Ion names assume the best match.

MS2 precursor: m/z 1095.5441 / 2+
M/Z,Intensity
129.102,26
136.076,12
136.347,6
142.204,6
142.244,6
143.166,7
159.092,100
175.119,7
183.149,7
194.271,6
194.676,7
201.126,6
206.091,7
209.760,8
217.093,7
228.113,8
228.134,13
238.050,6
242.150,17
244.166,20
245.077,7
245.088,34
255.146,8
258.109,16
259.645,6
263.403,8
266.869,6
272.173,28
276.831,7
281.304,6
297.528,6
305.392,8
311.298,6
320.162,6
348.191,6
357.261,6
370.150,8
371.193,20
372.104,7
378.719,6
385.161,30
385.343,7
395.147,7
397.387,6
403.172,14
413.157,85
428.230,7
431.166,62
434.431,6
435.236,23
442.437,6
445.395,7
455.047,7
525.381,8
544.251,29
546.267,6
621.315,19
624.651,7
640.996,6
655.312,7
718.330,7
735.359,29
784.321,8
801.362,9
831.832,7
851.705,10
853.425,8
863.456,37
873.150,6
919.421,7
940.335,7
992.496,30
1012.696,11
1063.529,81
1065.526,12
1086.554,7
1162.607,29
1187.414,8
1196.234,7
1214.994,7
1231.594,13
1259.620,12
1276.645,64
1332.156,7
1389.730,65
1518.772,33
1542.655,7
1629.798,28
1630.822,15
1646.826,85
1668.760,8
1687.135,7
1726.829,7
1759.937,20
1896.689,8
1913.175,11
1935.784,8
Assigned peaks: {"imm W": 159.09, "b4-H2O": 413.16, "y13": 1646.83, "y8": 1063.53, "y11": 1389.73, "y10": 1276.65, "b4": 431.17, "y6": 863.46, "b3": 245.09, "y12": 1518.77, "y7": 992.50, "y9": 1162.61, "y5": 735.36, "b5": 544.25, "y13-NH3": 1629.80, "y2": 272.17, "y3": 435.24, "internal-IQE": 371.19, "y4": 621.32, "internal-IQ": 242.15, "internal-QE": 258.11, "a4": 403.17, "internal-IN": 228.13, "y10-NH3": 1259.62, "imm Y": 136.08, "b7-NH3": 784.32, "y2-NH3": 255.15, "y5-NH3": 718.33, "y1": 175.12, "internal-WIQ": 428.23, "a3": 217.09}
Assignment: [Carbamyl]-GGSWIQEINVAEKNWYPR
ID confidence: 99%
Chemical formula: C99H144N28O29
Calculated mass: 2189.0654 Da
Precursor error: +3.8 ppm
Matched intensity: 65%
Bond coverage: 15 of 17
Source protein: DNA-dependent protein kinase catalytic subunit (PRKDC, P78527)
Position in protein: 4024-4041
Organism: Homo sapiens
Order not shown by the fragments: G1-S3

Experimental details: The sample material stems from Homo sapiens. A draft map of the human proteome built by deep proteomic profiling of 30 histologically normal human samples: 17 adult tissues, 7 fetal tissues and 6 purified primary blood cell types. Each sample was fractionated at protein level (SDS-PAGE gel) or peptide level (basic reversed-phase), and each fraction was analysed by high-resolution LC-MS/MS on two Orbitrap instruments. The sample: clinical group: histologically normal; time: fetal; material: ovary; extract: basic reversed-phase peptide fractionation; method: basic reversed-phase fractionation, LTQ Orbitrap Elite; fraction: 15. Proteins were proteolysed with trypsin. Peptides were fragmented with HCD.